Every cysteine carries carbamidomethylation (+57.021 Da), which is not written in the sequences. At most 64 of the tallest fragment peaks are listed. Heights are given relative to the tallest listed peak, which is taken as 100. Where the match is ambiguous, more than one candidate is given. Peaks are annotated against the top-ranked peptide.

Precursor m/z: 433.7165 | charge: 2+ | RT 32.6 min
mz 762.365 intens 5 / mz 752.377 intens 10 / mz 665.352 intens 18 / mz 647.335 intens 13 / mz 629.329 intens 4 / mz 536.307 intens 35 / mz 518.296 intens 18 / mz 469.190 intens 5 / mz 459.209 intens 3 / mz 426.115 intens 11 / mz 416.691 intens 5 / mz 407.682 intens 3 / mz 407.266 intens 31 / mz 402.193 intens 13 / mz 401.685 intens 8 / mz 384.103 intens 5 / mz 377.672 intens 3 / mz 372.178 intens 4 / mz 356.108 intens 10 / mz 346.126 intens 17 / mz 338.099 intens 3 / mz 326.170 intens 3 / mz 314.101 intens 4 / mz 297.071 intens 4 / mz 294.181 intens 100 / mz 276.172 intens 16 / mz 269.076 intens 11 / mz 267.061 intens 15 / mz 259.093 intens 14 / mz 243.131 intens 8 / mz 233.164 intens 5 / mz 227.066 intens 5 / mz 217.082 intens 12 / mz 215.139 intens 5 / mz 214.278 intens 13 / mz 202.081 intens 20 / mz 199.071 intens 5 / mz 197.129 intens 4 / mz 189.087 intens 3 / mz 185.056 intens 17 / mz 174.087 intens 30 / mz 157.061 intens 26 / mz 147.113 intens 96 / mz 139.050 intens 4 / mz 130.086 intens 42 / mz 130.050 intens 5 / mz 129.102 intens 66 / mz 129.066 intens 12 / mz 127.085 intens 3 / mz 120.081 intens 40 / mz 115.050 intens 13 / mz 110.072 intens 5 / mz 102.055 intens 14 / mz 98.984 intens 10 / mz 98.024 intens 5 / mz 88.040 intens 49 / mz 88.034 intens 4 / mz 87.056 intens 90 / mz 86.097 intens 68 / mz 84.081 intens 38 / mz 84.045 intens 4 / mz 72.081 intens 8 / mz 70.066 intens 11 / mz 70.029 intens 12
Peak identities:
y2	294.181
y1	147.113
a1	87.056
L/I immonium	86.097
y1-H2O	129.102
y1-NH3	130.086
F immonium	120.081
K-NH3 immonium	84.081
y4	536.307
y3	407.266
a2	174.087
b2	202.081
y4-H2O	518.296
y5	665.352
b2-NH3	185.056
internal SEE	346.126
y2-H2O	276.172
E immonium	102.055
internal EE	259.093
y5-H2O	647.335
internal SE	217.082
y6	752.377
internal SE-H2O	199.071
E-H2O immonium	84.045
b3-NH3	314.101
internal EEI	372.178
internal SEEI	459.209
internal SE-CO	189.087
Best match: NSEEIFK (near certain)
Modifications: none; Chemical formula: C38H59N9O14; Calculated monoisotopic mass: 865.4181 Da

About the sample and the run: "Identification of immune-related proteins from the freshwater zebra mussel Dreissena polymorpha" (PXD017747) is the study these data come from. The sample analysed here came from Dreissena polymorpha. For digestion, trypsin was used. Instrument of acquisition: Q Exactive HF.